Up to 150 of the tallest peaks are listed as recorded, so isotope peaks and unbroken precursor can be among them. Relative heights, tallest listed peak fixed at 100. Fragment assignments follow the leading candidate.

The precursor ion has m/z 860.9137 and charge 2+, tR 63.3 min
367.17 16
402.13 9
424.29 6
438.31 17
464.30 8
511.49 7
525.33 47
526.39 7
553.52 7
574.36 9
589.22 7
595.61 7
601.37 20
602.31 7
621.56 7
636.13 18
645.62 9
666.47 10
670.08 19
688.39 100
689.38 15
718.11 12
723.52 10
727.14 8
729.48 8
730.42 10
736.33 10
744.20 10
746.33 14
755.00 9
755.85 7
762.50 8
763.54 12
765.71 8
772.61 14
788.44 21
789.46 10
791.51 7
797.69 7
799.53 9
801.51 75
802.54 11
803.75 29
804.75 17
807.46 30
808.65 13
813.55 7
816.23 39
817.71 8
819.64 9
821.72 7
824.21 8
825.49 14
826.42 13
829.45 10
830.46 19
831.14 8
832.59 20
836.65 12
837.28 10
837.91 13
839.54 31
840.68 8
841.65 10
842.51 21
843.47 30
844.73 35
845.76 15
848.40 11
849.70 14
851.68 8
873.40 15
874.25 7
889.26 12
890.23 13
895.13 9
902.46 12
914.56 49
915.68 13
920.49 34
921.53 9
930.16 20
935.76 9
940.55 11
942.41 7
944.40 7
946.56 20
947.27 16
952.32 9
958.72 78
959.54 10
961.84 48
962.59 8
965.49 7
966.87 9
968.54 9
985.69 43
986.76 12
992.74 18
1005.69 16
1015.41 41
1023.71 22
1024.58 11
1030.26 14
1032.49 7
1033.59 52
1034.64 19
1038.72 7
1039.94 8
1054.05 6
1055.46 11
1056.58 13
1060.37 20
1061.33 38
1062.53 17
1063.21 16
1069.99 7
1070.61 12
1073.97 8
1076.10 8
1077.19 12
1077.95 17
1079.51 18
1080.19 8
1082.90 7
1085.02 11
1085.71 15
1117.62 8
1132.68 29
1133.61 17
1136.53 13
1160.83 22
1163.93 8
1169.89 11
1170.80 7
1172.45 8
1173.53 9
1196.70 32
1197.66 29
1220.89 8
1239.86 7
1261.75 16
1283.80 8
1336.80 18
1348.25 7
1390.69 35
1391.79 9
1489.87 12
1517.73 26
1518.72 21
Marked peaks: 367.17: y3, 438.31: y4, 525.33: y5, 526.39: y5 iso1, 589.22: b5, 688.39: y6, 689.38: y6 iso1, 736.33: b6, 801.51: y7, 802.54: y7 iso1, 807.46: b7, 808.65: b7 iso1, 825.49: y14²⁺, 902.46: b8-H2O, 914.56: y8, 915.68: y8 iso1, 920.49: b8, 921.53: b8 iso1, 968.54: y9-NH3, 985.69: y9, 986.76: y9 iso1, 1033.59: b9, 1034.64: b9 iso1, 1132.68: y10, 1133.61: y10 iso1, 1196.70: b10, 1197.66: b10 iso1, 1261.75: y11, 1283.80: b11, 1390.69: y12, 1391.79: y12 iso1, 1489.87: y13, 1517.73: b13, 1518.72: b13 iso1
Best candidate: AC(cam)VEEFALLYSAYGK, probability 0.99
Formula: C79H117N17O24S | Calculated mass: 1719.8178 Da | Mass error: -2.9 ppm | Intensity explained: 35% | Cleavages seen: 13 of 14 | Protein match: Uncharacterized protein (Tb04.26G5.164, Q585K7) | Species: Trypanosoma brucei

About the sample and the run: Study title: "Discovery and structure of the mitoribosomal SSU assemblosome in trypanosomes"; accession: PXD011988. Species: Trypanosoma brucei brucei TREU927. Experimental condition: strain: TREU927; material: affinity-purified mitoribosomal small subunit assembly intermediate. The proteins had been digested by trypsin. For these measurements the instrument was LTQ Orbitrap Elite. MS2 resolution: low (0.5 m/z tolerance).